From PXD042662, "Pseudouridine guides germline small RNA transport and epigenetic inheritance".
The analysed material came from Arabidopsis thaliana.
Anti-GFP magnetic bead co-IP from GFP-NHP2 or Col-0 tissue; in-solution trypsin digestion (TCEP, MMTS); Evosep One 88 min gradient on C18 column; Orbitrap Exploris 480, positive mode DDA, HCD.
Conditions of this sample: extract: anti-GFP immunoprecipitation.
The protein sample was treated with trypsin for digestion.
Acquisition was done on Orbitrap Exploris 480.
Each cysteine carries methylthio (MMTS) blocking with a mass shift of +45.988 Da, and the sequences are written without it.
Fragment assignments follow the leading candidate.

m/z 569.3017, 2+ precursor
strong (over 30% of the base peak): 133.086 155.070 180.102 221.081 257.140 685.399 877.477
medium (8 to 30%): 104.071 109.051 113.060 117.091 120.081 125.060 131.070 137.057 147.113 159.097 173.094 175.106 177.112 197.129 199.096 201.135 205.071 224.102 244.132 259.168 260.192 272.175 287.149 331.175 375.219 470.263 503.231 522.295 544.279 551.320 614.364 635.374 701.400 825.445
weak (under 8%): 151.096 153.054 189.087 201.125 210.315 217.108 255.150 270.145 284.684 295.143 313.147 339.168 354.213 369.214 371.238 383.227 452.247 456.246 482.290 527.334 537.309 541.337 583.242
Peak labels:
mz,ion
147.113,y1
375.219,y3
522.295,y4
635.374,y5
877.477,y7
503.231,b4
197.129,b2-CH4SO
120.081,immonium F
Match: LM[Oxidation]NQIFDLK [90%]
Elemental formula: C51H84N12O15S; Theoretical neutral mass: 1136.5900 Da; Matched intensity: 13%; Backbone bonds with an ion: 5 of 8; Protein: ESCRT-related protein CHMP1B (CHMP1B, Q9SSM4); Protein's organism: Arabidopsis thaliana; Order taken from the database: L1-M2, N3-Q4, D7-L8